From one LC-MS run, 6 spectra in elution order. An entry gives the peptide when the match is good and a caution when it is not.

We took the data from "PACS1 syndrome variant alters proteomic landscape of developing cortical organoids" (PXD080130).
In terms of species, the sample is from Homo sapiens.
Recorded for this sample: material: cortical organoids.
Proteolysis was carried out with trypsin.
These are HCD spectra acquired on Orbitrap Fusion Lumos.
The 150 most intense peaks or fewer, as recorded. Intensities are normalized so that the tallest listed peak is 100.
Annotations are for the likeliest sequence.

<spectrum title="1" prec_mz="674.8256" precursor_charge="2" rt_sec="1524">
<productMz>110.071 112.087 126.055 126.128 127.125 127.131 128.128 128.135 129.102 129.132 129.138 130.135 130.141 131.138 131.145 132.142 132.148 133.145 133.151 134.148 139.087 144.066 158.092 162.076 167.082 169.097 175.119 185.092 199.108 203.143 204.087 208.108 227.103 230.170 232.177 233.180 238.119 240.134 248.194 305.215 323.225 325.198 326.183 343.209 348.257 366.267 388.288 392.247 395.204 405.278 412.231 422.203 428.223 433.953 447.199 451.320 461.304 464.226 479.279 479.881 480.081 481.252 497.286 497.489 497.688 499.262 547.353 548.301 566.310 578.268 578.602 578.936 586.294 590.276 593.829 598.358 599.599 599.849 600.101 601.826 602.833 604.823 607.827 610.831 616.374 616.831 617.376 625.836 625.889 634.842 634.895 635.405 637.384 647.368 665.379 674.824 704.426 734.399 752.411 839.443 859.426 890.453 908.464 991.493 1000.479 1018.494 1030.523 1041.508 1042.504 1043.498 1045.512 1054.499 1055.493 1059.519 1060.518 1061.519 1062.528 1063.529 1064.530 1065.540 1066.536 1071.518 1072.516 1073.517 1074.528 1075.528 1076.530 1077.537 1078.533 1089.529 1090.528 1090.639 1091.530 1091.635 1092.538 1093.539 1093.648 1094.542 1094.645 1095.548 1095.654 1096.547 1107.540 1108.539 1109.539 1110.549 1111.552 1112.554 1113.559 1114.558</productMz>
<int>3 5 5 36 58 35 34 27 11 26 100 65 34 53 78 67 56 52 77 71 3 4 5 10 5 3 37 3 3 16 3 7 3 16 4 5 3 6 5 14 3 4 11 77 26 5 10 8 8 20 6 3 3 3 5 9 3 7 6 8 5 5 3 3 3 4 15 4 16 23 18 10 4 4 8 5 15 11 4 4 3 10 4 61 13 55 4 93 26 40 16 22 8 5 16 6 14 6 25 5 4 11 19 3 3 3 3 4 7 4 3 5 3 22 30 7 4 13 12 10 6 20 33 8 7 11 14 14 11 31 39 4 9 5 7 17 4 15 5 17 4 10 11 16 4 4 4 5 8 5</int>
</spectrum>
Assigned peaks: 112.087 (R-NH3 immonium) | 126.128 (reporter ion) | 127.125 (reporter ion) | 127.131 (reporter ion) | 128.128 (reporter ion) | 128.135 (reporter ion) | 129.132 (reporter ion) | 129.138 (reporter ion) | 130.135 (reporter ion) | 130.141 (reporter ion) | 131.138 (reporter ion) | 131.145 (reporter ion) | 132.142 (reporter ion) | 132.148 (reporter ion) | 133.145 (reporter ion) | 133.151 (reporter ion) | 134.148 (reporter ion) | 158.092 (y1-NH3) | 175.119 (y1) | 305.215 (whole tag) | 325.198 (y3-H2O) | 326.183 (y3-NH3) | 343.209 (y3) | 392.247 (b1) | 412.231 (y4-H3PO4) | 479.279 (b2) | 499.262 (y5-H3PO4) | 548.301 (b3-H2O) | 566.310 (b3) | 586.294 (y6-H3PO4) | 625.836 (parent-H3PO4++) | 637.384 (a4) | 647.368 (b4-H2O) | 665.379 (b4) | 674.824 (parent++) | 734.399 (b5-H2O) | 752.411 (b5) | 839.443 (b6) | 859.426 (y9-H3PO4) | 908.464 (b7-H3PO4)
Proposed peptide: [+304.2071]-SSSVSSS[+79.9663]PAR
P(correct): 0.99
Close rivals: n/a
Matched intensity: 53%
Source protein: Dachshund homolog 1 (DACH1, Q9UI36)

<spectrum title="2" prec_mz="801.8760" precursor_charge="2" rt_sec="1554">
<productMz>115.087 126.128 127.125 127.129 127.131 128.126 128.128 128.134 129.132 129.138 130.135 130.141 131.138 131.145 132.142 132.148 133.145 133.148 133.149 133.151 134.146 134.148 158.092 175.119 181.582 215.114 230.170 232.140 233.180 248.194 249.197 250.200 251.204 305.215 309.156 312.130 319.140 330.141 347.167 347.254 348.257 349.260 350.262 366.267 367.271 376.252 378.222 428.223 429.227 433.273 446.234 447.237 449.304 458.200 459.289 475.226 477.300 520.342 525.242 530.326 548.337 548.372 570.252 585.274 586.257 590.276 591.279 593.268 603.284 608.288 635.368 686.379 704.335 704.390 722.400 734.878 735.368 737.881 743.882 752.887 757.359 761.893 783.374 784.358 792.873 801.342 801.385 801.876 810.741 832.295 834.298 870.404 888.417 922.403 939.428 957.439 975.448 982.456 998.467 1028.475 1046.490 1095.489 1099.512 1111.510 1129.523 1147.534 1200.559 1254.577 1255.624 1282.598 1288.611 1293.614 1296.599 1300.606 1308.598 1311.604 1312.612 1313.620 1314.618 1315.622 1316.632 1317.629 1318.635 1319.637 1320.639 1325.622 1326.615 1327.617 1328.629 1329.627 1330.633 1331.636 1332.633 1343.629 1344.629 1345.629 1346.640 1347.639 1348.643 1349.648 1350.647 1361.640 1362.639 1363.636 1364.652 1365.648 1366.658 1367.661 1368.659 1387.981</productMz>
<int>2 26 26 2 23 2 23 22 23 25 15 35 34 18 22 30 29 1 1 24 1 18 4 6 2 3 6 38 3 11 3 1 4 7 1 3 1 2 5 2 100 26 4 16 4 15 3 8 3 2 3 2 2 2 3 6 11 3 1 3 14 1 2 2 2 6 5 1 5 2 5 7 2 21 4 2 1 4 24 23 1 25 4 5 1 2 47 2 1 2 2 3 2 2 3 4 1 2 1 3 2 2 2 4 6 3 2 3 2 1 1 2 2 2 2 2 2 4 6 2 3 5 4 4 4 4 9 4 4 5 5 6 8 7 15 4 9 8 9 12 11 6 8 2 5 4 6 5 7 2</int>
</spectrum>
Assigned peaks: 126.128 (reporter ion) | 127.125 (reporter ion) | 127.129 (reporter ion) | 127.131 (reporter ion) | 128.126 (reporter ion) | 128.128 (reporter ion) | 128.134 (reporter ion) | 129.132 (reporter ion) | 129.138 (reporter ion) | 130.135 (reporter ion) | 130.141 (reporter ion) | 131.138 (reporter ion) | 131.145 (reporter ion) | 132.142 (reporter ion) | 132.148 (reporter ion) | 133.145 (reporter ion) | 133.148 (reporter ion) | 133.149 (reporter ion) | 133.151 (reporter ion) | 134.146 (reporter ion) | 134.148 (reporter ion) | 158.092 (y1-NH3) | 175.119 (y1) | 215.114 (y2-NH3) | 232.140 (y2) | 305.215 (whole tag) | 330.141 (y3-NH3) | 347.167 (y3) | 348.257 (a1) | 349.260 (a1 iso1) | 350.262 (a1 iso2) | 376.252 (b1) | 449.304 (a2) | 458.200 (y4-NH3) | 459.289 (b2-H2O) | 475.226 (y4) | 477.300 (b2) | 520.342 (a3) | 530.326 (b3-H2O) | 548.337 (b3) | 570.252 (int(PTQQD)) | 585.274 (y5-H2O) | 586.257 (y5-NH3) | 603.284 (y5) | 635.368 (b4) | 704.335 (y6) | 704.390 (b5-H3PO4) | 752.887 (parent-H3PO4++) | 783.374 (y7-H2O) | 784.358 (b5-H2O) | 792.873 (parent-H2O++) | 801.876 (parent++) | 870.404 (y8-H3PO4) | 957.439 (y9-H3PO4) | 982.456 (b7-H2O) | 1028.475 (y10-H3PO4) | 1129.523 (y11-H3PO4)
Proposed peptide: [+304.2071]-ATASS[+79.9663]PTQQDGR
P(correct): 0.90
Close rivals: [+304.2071]-ATAS[+79.9663]SPTQQDGR (0.05)
The peaks do not settle the modification site.
Matched intensity: 62%
Source protein: Centrosome-associated protein CEP250 (CEP250, Q9BV73)

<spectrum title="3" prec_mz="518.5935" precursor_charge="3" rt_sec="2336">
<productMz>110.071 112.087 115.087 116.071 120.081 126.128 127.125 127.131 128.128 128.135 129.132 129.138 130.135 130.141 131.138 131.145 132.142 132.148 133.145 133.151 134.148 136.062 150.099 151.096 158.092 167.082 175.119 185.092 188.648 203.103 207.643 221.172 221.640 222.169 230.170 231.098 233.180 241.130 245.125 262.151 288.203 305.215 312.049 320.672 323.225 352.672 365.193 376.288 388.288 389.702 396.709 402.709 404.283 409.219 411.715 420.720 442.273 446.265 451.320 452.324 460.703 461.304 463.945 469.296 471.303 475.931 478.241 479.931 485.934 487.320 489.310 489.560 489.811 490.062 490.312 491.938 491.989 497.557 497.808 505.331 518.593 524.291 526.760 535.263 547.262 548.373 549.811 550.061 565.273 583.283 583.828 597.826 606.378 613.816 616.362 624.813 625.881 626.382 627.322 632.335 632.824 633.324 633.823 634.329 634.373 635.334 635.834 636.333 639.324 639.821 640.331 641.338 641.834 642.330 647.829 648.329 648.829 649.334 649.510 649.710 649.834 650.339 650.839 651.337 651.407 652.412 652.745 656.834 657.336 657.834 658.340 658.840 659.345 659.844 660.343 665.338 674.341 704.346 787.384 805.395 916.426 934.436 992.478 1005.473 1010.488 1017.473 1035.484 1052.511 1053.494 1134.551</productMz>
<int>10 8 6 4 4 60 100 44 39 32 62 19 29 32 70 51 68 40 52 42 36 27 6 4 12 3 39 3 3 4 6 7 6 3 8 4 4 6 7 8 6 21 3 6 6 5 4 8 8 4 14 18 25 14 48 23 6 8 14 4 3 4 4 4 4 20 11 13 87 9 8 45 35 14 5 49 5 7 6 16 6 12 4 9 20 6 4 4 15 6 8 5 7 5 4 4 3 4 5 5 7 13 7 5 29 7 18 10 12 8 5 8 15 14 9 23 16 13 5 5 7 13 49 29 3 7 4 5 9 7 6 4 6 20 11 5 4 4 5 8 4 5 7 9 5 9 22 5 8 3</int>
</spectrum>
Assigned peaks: 112.087 (R-NH3 immonium) | 120.081 (F immonium) | 126.128 (reporter ion) | 127.125 (reporter ion) | 127.131 (reporter ion) | 128.128 (reporter ion) | 128.135 (reporter ion) | 129.132 (reporter ion) | 129.138 (reporter ion) | 130.135 (reporter ion) | 130.141 (reporter ion) | 131.138 (reporter ion) | 131.145 (reporter ion) | 132.142 (reporter ion) | 132.148 (reporter ion) | 133.145 (reporter ion) | 133.151 (reporter ion) | 134.148 (reporter ion) | 158.092 (y1-NH3) | 175.119 (y1) | 245.125 (y2-NH3) | 262.151 (y2) | 305.215 (whole tag) | 376.288 (a1) | 404.283 (b1) | 409.219 (y3) | 411.715 (y7-H3PO4++) | 446.265 (b5++) | 460.703 (y7++) | 478.241 (y4-H3PO4) | 485.934 (parent-H3PO4+++) | 487.320 (b2-H2O) | 505.331 (b2) | 518.593 (parent+++) | 524.291 (b7-H3PO4++) | 526.760 (y9-H3PO4++) | 565.273 (y5-H3PO4) | 597.826 (b8-H3PO4++) | 606.378 (a3) | 616.362 (b3-H2O) | 634.373 (b3) | 641.338 (b9-H3PO4++) | 1052.511 (y9-H3PO4)
Proposed peptide: [+304.2071]-VTETRSS[+79.9663]FSR
P(correct): 0.90
Close rivals: [+304.2071]-VTETRS[+79.9663]SFSR (0.05)
The peaks do not settle the modification site.
Matched intensity: 54%
Source protein: Neurofilament medium polypeptide (NEFM, P07197)

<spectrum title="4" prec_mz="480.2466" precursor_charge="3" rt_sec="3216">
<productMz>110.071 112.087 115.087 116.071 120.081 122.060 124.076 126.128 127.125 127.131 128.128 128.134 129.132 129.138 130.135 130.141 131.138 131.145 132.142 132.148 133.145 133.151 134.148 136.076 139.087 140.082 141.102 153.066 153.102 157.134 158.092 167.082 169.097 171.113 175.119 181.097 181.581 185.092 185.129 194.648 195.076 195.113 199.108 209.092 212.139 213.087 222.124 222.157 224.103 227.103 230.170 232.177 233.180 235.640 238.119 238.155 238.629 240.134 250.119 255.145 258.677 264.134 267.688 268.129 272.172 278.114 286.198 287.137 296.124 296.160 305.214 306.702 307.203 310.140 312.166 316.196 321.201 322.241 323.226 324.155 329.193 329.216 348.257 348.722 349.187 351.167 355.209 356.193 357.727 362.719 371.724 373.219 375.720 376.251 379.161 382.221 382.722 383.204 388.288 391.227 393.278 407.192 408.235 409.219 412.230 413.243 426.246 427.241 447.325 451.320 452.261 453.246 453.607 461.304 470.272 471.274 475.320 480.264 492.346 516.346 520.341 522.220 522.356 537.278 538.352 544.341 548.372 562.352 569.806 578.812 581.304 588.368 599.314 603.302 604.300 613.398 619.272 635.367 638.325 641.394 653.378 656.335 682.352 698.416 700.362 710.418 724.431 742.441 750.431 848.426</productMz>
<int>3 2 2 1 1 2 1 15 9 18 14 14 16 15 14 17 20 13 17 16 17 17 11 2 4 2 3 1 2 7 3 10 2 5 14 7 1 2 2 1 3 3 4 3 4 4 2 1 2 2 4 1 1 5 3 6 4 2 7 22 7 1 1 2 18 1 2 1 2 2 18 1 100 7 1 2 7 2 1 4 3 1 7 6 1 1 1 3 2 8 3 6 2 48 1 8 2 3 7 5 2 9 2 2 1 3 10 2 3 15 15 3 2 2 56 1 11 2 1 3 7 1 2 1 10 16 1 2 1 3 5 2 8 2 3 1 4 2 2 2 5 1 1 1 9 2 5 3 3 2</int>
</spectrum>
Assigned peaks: 112.087 (R-NH3 immonium) | 126.128 (reporter ion) | 127.125 (reporter ion) | 127.131 (reporter ion) | 128.128 (reporter ion) | 128.134 (reporter ion) | 129.132 (reporter ion) | 129.138 (reporter ion) | 130.135 (reporter ion) | 130.141 (reporter ion) | 131.138 (reporter ion) | 131.145 (reporter ion) | 132.142 (reporter ion) | 132.148 (reporter ion) | 133.145 (reporter ion) | 133.151 (reporter ion) | 134.148 (reporter ion) | 158.092 (y1-NH3) | 175.119 (y1) | 235.640 (y4++) | 255.145 (y2-NH3) | 272.172 (y2) | 296.160 (int(PTP)) | 305.214 (whole tag) | 348.257 (a1) | 355.209 (y3-H2O) | 356.193 (y3-NH3) | 373.219 (y3) | 376.251 (b1) | 447.325 (a2) | 452.261 (y4-H2O) | 453.246 (y4-NH3) | 470.272 (y4) | 471.274 (y4 iso1) | 475.320 (b2) | 544.341 (b3-H3PO4) | 581.304 (y5-H2O) | 599.314 (y5) | 641.394 (b4-H3PO4) | 682.352 (y6-H2O) | 700.362 (y6) | 742.441 (b5-H3PO4)
Proposed peptide: [+304.2071]-AVS[+79.9663]PTEPTPR
P(correct): 0.98
Close rivals: n/a
Matched intensity: 54%
Source protein: GATOR2 complex protein WDR59 (WDR59, Q6PJI9)

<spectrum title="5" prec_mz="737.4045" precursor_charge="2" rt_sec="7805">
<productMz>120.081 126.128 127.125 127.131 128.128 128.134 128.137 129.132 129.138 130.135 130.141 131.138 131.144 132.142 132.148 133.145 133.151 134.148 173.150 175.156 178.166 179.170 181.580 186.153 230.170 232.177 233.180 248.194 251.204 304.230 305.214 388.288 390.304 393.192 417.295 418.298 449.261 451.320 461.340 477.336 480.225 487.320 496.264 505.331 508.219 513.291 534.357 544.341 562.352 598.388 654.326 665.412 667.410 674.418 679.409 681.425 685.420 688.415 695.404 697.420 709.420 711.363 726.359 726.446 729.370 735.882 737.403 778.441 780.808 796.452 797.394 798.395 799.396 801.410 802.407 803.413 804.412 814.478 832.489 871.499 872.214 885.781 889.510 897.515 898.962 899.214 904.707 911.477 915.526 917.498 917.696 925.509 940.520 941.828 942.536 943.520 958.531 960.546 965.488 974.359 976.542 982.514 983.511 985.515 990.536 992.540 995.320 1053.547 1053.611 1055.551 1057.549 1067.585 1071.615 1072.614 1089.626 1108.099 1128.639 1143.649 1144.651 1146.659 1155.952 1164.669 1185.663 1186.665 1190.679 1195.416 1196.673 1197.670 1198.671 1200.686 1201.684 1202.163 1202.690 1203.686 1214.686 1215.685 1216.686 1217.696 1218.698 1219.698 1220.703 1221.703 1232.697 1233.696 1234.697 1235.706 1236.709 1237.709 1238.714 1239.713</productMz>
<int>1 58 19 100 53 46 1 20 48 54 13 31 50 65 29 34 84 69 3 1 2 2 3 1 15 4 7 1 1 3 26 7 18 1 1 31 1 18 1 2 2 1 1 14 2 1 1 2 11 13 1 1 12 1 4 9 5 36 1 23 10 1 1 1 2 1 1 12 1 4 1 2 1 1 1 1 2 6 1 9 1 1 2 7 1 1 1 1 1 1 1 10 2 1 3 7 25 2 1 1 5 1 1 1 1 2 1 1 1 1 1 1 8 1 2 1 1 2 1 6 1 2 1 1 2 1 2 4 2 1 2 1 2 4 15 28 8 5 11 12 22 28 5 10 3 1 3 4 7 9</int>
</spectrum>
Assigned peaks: 120.081 (F immonium) | 126.128 (reporter ion) | 127.125 (reporter ion) | 127.131 (reporter ion) | 128.128 (reporter ion) | 128.134 (reporter ion) | 128.137 (reporter ion) | 129.132 (reporter ion) | 129.138 (reporter ion) | 130.135 (reporter ion) | 130.141 (reporter ion) | 131.138 (reporter ion) | 131.144 (reporter ion) | 132.142 (reporter ion) | 132.148 (reporter ion) | 133.145 (reporter ion) | 133.151 (reporter ion) | 134.148 (reporter ion) | 305.214 (whole tag) | 390.304 (a1) | 418.298 (b1) | 451.320 (y1) | 477.336 (a2) | 487.320 (b2-H2O) | 505.331 (b2) | 534.357 (a3) | 544.341 (b3-H2O) | 562.352 (b3) | 598.388 (y2) | 667.410 (y3-H3PO4) | 681.425 (a4) | 688.415 (parent-H3PO4++) | 709.420 (b4) | 737.403 (parent++) | 778.441 (b5-H3PO4) | 814.478 (y4-H3PO4) | 871.499 (y5-H3PO4) | 925.509 (b6-H3PO4) | 958.531 (y6-H3PO4)
Proposed peptide: [+304.2071]-LSGFS[+79.9663]FK[+304.2071]
P(correct): 0.99
Close rivals: n/a
Matched intensity: 73%
Source protein: Myristoylated alanine-rich C-kinase substrate (MARCKS, P29966)

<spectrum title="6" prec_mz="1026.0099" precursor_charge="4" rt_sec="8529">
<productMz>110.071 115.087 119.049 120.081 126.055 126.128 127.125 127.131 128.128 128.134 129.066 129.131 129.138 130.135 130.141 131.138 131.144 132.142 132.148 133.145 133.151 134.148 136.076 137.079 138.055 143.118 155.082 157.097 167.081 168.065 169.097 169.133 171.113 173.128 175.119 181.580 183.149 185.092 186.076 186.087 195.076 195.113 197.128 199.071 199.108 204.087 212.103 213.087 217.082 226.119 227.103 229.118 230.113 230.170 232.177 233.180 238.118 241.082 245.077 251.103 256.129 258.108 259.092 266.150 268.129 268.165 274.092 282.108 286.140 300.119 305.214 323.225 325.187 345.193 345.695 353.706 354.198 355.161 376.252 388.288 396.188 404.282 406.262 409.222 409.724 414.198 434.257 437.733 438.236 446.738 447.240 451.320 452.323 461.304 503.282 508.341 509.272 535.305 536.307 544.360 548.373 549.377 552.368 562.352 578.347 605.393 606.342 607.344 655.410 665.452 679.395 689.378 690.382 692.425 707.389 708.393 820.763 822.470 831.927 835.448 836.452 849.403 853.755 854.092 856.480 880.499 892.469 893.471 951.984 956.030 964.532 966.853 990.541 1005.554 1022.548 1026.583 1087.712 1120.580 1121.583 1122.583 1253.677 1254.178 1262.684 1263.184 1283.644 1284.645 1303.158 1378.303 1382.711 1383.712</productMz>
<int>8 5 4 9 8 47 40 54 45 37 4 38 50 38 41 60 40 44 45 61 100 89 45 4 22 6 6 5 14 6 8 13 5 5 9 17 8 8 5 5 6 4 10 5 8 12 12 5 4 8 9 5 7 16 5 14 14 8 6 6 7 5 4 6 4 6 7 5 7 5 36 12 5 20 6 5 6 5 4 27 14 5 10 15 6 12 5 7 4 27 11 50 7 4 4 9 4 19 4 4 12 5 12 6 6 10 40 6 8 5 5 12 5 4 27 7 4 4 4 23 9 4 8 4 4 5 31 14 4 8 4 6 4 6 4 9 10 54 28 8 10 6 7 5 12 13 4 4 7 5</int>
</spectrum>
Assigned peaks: 120.081 (F immonium) | 126.128 (reporter ion) | 127.125 (reporter ion) | 127.131 (reporter ion) | 128.128 (reporter ion) | 128.134 (reporter ion) | 129.131 (reporter ion) | 129.138 (reporter ion) | 130.135 (reporter ion) | 130.141 (reporter ion) | 131.138 (reporter ion) | 131.144 (reporter ion) | 132.142 (reporter ion) | 132.148 (reporter ion) | 133.145 (reporter ion) | 133.151 (reporter ion) | 134.148 (reporter ion) | 136.076 (Y immonium) | 137.079 (Y immonium iso1) | 212.103 (int(AGT-H2O)) | 230.113 (int(AGT)) | 238.118 (int(PSA-H2O)) | 256.129 (int(PSA)) | 286.140 (int(GLD)) | 305.214 (whole tag) | 406.262 (b1) | 414.198 (int(QGLD)) | 451.320 (y1) | 452.323 (y1 iso1) | 535.305 (b2) | 536.307 (b2 iso1) | 544.360 (y4++) | 578.347 (a3) | 606.342 (b3) | 607.344 (b3 iso1) | 655.410 (y3) | 679.395 (a4) | 689.378 (b4-H2O) | 690.382 (b4-H2O iso1) | 707.389 (b4) | 708.393 (b4 iso1) | 835.448 (b5) | 836.452 (b5 iso1) | 892.469 (b6) | 893.471 (b6 iso1) | 964.532 (y12-H3PO4++) | 1005.554 (b7) | 1087.712 (y4) | 1120.580 (b8) | 1121.583 (b8 iso1) | 1122.583 (b8 iso2) | 1283.644 (b9) | 1284.645 (b9 iso1) | 1382.711 (b10) | 1383.712 (b10 iso1)
Proposed peptide: [+304.2071]-TEATQGLDYVPSAGTIS[+79.9663]PTS[+79.9663]SLEEDK[+304.2071]GFK[+304.2071]
P(correct): 0.30
Close rivals: [+304.2071]-TEATQGLDYVPSAGTIS[+79.9663]PT[+79.9663]SSLEEDK[+304.2071]GFK[+304.2071] (0.20); [+304.2071]-TEATQGLDYVPSAGTIS[+79.9663]PTSS[+79.9663]LEEDK[+304.2071]GFK[+304.2071] (0.20); none of these (0.30)
The peaks do not settle the modification site.